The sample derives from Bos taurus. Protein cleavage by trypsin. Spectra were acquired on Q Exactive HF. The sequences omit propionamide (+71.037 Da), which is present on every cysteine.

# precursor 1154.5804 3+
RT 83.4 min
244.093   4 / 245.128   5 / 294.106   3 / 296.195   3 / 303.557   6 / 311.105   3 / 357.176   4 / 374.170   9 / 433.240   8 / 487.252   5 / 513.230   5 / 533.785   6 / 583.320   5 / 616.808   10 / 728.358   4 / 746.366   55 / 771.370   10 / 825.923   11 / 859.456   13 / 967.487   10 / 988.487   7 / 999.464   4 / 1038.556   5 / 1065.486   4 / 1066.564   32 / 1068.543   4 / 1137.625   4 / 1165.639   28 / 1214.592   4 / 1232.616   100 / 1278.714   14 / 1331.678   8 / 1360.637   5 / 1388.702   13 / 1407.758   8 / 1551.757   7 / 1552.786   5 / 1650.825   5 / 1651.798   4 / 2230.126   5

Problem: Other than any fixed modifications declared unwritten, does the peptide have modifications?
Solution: Yes (oxidation on M17).

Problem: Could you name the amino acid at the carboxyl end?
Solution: Lysine, K.

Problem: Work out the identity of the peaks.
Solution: 244.093 int EN, 245.128 int PF, 296.195 int PVV, 311.105 int M[Oxidation]Y, 357.176 int LEN, 374.170 int PFE, 433.240 y4, 487.252 int PFEL, 513.230 int PSEAQ, 533.785 b10^2, 583.320 b11^2, 616.808 y11^2, 728.358 y7-H2O, 746.366 y7, 771.370 b7, 825.923 b15^2, 859.456 y8, 967.487 b9, 988.487 y9, 1066.564 b10, 1165.639 b11, 1214.592 y11-H2O, 1232.616 y11, 1278.714 b12, 1331.678 y12, 1388.702 y13, 1407.758 b13, 1551.757 y14, 1650.825 b15, 2230.126 b20

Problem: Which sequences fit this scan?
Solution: SAIRDNNPVVVLENELM[Oxidation]YGVPFELPSEAQSK
Assignment confidence: 99%

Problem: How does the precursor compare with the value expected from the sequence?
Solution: Calculated m/z: 1154.5801; error: +0.3 ppm.